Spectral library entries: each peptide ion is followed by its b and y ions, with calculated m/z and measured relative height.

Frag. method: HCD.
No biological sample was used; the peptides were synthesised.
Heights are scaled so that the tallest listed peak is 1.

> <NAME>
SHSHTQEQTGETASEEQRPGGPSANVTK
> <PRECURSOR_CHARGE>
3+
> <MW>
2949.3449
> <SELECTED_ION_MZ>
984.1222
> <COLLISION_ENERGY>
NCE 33
147.113 ... 0.32 y1
225.098 ... 1.00 b2
248.160 ... 0.78 y2
312.130 ... 0.36 b3
449.189 ... 0.28 b4
518.726 ... 0.13 b9²⁺
532.309 ... 0.11 y5
611.758 ... 0.14 b11²⁺
670.849 ... 0.14 y13²⁺
807.338 ... 0.20 b7
864.929 ... 0.13 y17²⁺
927.489 ... 0.47 y10
935.397 ... 0.36 b8
957.961 ... 0.25 y19²⁺
1008.485 ... 0.16 y20²⁺
1012.439 ... 0.18 b18²⁺
1083.591 ... 0.15 y11
1117.986 ... 0.12 b21²⁺
1137.036 ... 0.23 y22²⁺
1201.065 ... 0.23 y23²⁺
1222.508 ... 0.13 b11
1251.589 ... 0.36 y24²⁺
1302.569 ... 0.39 b25²⁺
1320.118 ... 0.19 y25²⁺
1352.103 ... 0.18 b26²⁺
1363.634 ... 0.26 y26²⁺

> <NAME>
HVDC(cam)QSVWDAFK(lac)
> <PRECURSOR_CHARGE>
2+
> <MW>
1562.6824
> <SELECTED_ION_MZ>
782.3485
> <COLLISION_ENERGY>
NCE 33
110.071 ... 1.00 immonium H
237.135 ... 1.00 b2
352.162 ... 0.31 b3

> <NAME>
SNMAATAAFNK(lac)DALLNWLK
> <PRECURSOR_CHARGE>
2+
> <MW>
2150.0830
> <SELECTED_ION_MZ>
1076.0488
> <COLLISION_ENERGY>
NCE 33
147.113 ... 0.29 y1
202.082 ... 1.00 b2
260.197 ... 0.22 y2
333.123 ... 0.60 b3
404.160 ... 0.21 b4
475.197 ... 0.17 b5
560.319 ... 0.41 y4
673.403 ... 0.33 y5
857.524 ... 0.21 y7
972.551 ... 0.29 y8
1286.710 ... 0.18 y10
1433.779 ... 0.34 y11
1504.816 ... 0.35 y12
1575.853 ... 0.19 y13

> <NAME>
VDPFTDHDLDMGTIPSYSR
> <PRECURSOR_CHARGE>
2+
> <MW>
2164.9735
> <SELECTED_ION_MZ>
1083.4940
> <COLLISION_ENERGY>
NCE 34
175.119 ... 0.30 y1
215.103 ... 0.05 b2
262.151 ... 0.10 y2
312.155 ... 0.07 b3
425.214 ... 0.06 y3
512.246 ... 0.08 y4
560.271 ... 0.04 b5
609.299 ... 1.00 y5
722.383 ... 0.16 y6
746.348 ... 0.16 y13²⁺
812.357 ... 0.05 b7
823.431 ... 0.05 y7
854.386 ... 0.10 y15²⁺
880.452 ... 0.35 y8
927.384 ... 0.08 b8
976.446 ... 0.45 y17²⁺
1011.493 ... 0.66 y9
1126.520 ... 0.42 y10
1239.604 ... 0.40 y11
1286.536 ... 0.05 b11
1354.631 ... 0.49 y12
1491.690 ... 0.37 y13
1606.717 ... 0.17 y14
1707.764 ... 0.11 y15

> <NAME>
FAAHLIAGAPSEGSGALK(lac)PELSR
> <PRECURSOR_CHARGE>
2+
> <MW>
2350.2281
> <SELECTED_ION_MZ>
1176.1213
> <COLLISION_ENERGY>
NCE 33
175.119 ... 0.19 y1
427.209 ... 0.46 b4
540.293 ... 0.71 b5
601.330 ... 0.34 y5
653.377 ... 0.26 b6
724.414 ... 0.19 b7
781.436 ... 0.18 b8
801.446 ... 0.10 y6
852.473 ... 0.27 b9
1186.643 ... 0.22 y11
1499.770 ... 1.00 y14
1627.829 ... 0.47 y16
1698.866 ... 0.65 y17
1811.950 ... 0.47 y18

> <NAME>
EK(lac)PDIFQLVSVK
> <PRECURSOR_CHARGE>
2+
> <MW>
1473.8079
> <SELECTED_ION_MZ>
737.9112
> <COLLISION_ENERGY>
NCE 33
147.113 ... 0.24 y1
246.181 ... 0.02 y2
330.166 ... 0.29 b2
333.213 ... 0.14 y3
432.282 ... 0.09 y4
545.366 ... 0.11 y5
573.332 ... 0.12 y10²⁺
673.424 ... 0.07 y6
820.493 ... 0.26 y7
933.577 ... 0.15 y8
1048.604 ... 0.15 y9
1145.656 ... 1.00 y10